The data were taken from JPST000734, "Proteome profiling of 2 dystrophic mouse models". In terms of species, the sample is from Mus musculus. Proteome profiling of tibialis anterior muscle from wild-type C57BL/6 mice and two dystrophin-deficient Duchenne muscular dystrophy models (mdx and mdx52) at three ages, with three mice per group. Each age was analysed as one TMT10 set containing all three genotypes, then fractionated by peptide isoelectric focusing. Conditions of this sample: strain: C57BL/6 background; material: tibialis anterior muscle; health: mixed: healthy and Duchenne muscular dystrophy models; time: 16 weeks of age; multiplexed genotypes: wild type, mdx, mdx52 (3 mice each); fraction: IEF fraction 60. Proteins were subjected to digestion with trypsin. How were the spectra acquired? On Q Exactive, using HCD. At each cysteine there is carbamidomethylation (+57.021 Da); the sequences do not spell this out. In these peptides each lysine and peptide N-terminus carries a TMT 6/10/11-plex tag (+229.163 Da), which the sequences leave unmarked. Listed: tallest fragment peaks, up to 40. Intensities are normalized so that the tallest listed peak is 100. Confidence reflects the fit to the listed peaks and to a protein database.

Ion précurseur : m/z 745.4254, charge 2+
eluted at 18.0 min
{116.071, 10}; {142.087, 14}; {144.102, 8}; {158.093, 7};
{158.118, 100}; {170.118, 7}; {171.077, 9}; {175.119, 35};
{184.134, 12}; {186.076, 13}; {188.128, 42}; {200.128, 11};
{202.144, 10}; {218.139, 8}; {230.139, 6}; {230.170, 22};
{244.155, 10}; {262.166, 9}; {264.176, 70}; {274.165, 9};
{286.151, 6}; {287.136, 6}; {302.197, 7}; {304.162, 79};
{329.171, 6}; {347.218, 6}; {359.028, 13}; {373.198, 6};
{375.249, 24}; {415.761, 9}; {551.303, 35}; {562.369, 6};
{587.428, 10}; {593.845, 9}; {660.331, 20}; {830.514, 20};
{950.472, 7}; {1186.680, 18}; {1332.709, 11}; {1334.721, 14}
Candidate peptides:
- KQDLQDER | very strong, 99%
PTMs: only the fixed ones; Chemical formula: C57[13C]8H110N16[15N]2O21; Calculated mass: 1488.8302 Da; Matched intensity: 32%; Protein: Rho-associated protein kinase 2 (Rock2, P70336); Precursor neutral mass: 1488.836 Da
Explained peaks:
- 158.093: y1-NH3
- 175.119: y1
- 230.170: whole tag
- 286.151: y2-H2O
- 287.136: y2-NH3
- 304.162: y2
- 587.428: b1
- 593.845: b6++
- 660.331: y5
- 830.514: b3
- 1186.680: b6